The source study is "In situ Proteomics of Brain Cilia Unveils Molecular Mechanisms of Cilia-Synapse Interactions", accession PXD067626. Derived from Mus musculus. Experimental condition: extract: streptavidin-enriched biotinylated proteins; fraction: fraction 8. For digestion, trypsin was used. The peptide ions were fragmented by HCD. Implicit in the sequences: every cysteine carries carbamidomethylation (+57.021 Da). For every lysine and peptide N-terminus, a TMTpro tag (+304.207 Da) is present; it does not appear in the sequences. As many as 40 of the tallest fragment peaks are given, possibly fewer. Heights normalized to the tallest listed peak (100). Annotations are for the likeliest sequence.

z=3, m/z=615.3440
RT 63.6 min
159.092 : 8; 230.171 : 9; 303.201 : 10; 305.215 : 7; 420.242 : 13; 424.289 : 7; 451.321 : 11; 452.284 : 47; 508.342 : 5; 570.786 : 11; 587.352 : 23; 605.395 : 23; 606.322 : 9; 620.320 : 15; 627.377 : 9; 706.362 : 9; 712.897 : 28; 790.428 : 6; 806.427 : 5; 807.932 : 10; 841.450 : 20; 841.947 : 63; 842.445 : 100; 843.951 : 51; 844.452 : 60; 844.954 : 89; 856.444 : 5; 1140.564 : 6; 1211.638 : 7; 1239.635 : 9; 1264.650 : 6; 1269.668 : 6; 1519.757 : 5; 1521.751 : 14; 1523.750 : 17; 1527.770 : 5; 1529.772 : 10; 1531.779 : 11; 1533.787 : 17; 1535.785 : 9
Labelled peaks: -
Best hit: unknown
Observed mass: 1843.010 Da